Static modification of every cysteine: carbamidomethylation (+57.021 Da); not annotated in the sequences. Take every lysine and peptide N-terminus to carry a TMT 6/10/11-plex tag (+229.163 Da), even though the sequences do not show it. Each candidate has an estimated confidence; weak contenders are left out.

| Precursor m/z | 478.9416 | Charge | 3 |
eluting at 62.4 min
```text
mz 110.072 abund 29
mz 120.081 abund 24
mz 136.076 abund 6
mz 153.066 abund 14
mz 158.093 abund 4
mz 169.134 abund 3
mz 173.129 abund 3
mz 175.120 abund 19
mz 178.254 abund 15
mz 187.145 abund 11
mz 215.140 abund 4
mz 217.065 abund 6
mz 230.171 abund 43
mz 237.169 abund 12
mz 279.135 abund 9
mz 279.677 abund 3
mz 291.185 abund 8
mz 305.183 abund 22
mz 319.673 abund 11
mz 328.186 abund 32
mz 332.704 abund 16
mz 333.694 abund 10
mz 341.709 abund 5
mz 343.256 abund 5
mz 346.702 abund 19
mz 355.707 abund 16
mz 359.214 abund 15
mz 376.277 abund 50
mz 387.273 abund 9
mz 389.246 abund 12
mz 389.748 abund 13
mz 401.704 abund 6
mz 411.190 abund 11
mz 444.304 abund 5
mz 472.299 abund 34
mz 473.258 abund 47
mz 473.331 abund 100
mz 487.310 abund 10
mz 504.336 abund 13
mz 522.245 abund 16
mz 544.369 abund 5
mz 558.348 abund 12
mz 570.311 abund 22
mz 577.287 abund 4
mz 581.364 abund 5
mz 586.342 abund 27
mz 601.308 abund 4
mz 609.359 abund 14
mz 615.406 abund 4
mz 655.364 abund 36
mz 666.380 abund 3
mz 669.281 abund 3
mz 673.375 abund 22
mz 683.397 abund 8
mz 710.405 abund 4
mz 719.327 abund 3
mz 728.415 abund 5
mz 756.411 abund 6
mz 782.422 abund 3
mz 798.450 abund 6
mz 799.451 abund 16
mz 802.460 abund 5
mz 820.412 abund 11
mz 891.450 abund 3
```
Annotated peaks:
y1 +K	376.277
y2 +P	473.331
y2^2	237.169
y3 +A	544.369
y4 +A	615.406
b1 +E	359.214
b2 +N	473.258
b3 +I	586.342
b4 +S	673.375
b5 +M[Oxidation]	820.412
b6 +A	891.450
b4-H2O	655.364
b5-CH4SO	756.411
a3	558.348
whole tag	230.171
Suggested sequence: ENISM[Oxidation]AAPK
Posterior probability: 99%
Calculated mass: 1433.7954 Da
Precursor mass error: +5.3 ppm
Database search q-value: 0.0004
Organism: Desulfitobacterium hafniense
Observed mass: 1433.803 Da
Residues the ladder does not order: none

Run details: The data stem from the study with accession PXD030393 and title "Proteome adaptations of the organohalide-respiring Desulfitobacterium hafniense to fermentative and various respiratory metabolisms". This sample is of Desulfitobacterium hafniense DCB-2 origin. Sample details: strain: DCB-2; material: cells; extract: OFF-Gel peptide fraction; fraction: 04. The digest was prepared with trypsin. Acquired on Orbitrap Fusion Lumos with HCD.